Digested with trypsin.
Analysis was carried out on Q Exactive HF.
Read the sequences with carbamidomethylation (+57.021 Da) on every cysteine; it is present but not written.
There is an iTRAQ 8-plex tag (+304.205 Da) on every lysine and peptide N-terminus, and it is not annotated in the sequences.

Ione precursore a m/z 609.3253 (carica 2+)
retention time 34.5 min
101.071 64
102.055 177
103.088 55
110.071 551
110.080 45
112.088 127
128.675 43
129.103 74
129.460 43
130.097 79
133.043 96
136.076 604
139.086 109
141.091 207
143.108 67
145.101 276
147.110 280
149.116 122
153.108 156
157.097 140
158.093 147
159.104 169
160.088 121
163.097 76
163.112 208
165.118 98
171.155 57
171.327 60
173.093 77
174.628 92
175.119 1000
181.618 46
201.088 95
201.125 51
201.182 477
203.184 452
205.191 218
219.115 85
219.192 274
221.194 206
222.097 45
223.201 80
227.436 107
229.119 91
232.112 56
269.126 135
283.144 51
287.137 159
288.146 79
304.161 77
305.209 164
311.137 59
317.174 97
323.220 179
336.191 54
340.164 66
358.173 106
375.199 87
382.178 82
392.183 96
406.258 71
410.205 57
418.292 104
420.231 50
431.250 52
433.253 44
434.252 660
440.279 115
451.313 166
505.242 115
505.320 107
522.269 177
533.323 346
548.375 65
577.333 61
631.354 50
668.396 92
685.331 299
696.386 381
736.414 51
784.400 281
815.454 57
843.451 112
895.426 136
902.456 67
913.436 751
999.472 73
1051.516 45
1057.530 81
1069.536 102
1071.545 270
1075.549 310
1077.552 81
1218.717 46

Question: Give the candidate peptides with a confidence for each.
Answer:
1. EVYFAER (confidence 99%)

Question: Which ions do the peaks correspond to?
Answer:
* 102.06 = immonium E
* 112.09 = immonium R-NH3
* 136.08 = immonium Y
* 158.09 = y1-NH3
* 175.12 = y1
* 287.14 = y2-NH3
* 304.16 = y2
* 358.17 = y3-NH3
* 375.20 = y3
* 382.18 = int(YFA)
* 406.26 = a1
* 410.21 = int(VYF)
* 434.25 = b1
* 505.24 = y4-NH3
* 522.27 = y4
* 533.32 = b2
* 668.40 = a3
* 685.33 = y5
* 696.39 = b3
* 784.40 = y6
* 843.45 = b4

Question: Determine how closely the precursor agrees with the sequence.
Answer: The theoretical m/z is 609.3270, which gives an error of -2.8 ppm.

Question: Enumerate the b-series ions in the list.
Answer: b1, b2, b3 and b4.

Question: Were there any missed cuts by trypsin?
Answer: No missed sites.

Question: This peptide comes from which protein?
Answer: LIM zinc-binding domain-containing protein (A0A8C2S7M2), residues 179 to 185; the same sequence is also encoded elsewhere (other genes: 2).